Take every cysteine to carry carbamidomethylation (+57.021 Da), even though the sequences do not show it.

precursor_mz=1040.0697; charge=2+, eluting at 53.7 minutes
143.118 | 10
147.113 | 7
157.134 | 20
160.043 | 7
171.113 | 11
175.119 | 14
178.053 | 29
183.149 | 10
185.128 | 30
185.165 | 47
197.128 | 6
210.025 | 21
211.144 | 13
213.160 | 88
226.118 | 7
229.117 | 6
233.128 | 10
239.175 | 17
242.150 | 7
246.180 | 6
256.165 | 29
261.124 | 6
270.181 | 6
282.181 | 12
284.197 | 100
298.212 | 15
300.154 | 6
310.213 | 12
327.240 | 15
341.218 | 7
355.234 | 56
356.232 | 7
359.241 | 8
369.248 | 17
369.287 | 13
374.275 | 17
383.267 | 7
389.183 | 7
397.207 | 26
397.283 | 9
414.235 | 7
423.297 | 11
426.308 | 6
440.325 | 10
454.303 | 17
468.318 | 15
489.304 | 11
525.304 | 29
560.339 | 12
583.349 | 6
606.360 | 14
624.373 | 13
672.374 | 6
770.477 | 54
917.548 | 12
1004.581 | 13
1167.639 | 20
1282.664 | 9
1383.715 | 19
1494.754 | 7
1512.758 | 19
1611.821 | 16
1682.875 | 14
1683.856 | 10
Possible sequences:
- VLAIAVETDYSFPLADKVK 99%
PTMs: none | Chemical formula: C97H155N21O29 | Calculated mass: 2078.1300 Da | Mass error: -2.5 ppm | Bonds covered: 16 of 18 | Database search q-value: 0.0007
Matched peaks:
143.118	int(AV-CO)
147.113	y(1)+
157.134	int(LA-CO)
171.113	int(AV)
183.149	int(PL-CO)
185.128	int(LA)
185.165	a(2)+
211.144	int(PL)
213.160	b(2)+
229.117	int(VE)
246.180	y(2)+
256.165	int(AIA)
282.181	int(PLA)
284.197	b(3)+
298.212	int(LAI)
300.154	int(AVE)
355.234	int(AIAV)
369.248	int(LAIA)
369.287	a(4)+
374.275	y(3)+
397.207	int(PLAD)
397.283	b(4)+
414.235	int(ADKV)
440.325	a(5)+
468.318	b(5)+
489.304	y(4)+
525.304	int(PLADK)
560.339	y(5)+
624.373	int(PLADKV)
770.477	y(7)+
917.548	y(8)+
1004.581	y(9)+
1167.639	y(10)+
1282.664	y(11)+
1383.715	y(12)+
1494.754	y(13)-H2O+
1512.758	y(13)+
1611.821	y(14)+
1682.875	y(15)+

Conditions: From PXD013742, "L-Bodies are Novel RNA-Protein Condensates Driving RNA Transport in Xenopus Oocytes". The biological material was derived from Xenopus laevis. The study isolates L-bodies, RNA-protein condensates involved in RNA localization in Xenopus oocytes, and characterizes their proteome. Cross-linked stage II oocyte lysate was separated by size-exclusion chromatography, and void-volume fraction pools were immunoprecipitated with antibodies against an hnRNP protein or Staufen, or with control IgG, for LC-MS/MS. The sample: material: oocyte lysate, cross-linked, size-exclusion void-volume fractions; time: stage II oocyte. Proteins were subjected to digestion with trypsin. Source instrument: Q Exactive.